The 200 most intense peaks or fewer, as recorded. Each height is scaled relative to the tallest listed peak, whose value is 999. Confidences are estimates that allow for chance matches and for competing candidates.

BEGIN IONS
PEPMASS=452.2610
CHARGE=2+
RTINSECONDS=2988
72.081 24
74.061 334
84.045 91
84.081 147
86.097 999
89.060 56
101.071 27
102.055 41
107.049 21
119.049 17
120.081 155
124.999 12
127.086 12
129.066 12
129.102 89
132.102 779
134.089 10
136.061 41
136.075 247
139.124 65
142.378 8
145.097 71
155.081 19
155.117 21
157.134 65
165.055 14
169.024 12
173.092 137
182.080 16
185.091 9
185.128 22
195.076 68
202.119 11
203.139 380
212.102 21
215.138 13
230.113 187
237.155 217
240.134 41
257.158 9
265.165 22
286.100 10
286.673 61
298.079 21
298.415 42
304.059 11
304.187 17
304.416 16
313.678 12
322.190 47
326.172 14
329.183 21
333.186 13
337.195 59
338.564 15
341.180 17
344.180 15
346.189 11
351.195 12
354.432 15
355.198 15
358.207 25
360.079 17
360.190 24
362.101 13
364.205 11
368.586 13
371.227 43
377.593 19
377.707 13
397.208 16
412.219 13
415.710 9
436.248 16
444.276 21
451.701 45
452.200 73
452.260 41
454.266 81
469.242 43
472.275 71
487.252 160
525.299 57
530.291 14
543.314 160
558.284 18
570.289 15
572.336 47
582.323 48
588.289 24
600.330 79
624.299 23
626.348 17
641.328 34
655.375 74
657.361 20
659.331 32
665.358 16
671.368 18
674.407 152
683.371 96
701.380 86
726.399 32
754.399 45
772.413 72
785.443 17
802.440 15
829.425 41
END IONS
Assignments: 132.102 = y1; 203.139 = y2; 304.187 = y3; 674.407 = y6; 230.113 = b2; 358.207 = b3; 487.252 = b4; 600.330 = b5; 701.380 = b6; 351.195 = b6^2+; 772.413 = b7; 185.128 = y2-H2O; 785.443 = y7-NH3; 212.102 = b2-H2O; 341.180 = b3-NH3; 469.242 = b4-H2O; 582.323 = b5-H2O; 683.371 = b6-H2O; 754.399 = b7-H2O; 377.707 = b7-H2O^2+; 74.061 = a1; 202.119 = a2; 572.336 = a5; 452.260 = parent^2+; 145.097 = int. TA-CO; 155.081 = int. TA-H2O; 173.092 = int. TA; 215.138 = int. IT; 257.158 = int. QK; 326.172 = int. EIT-H2O; 344.180 = int. EIT; 371.227 = int. KEI; 472.275 = int. KEIT; 84.045 = imm(E-H2O); 84.081 = imm(K-NH3); 86.097 = imm(L/I); 101.071 = imm(Q); 102.055 = imm(E)
Peptide call: TQKEITAL 0.99
Modified residues: none
Formula: C39H70N10O14
Theoretical neutral mass: 902.5073 Da
Bonds covered: 6 of 7
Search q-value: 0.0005
Protein: Ribosomal protein S6 kinase alpha-5 (RPS6KA5, O75582)
Residues: 465-472

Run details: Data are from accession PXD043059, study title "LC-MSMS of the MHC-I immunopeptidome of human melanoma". Sample: Homo sapiens. Experimental condition: extract: MHC class I immunoprecipitated peptides. No digest: the peptides were measured without adding a protease. Acquisition instrument: orbitrap.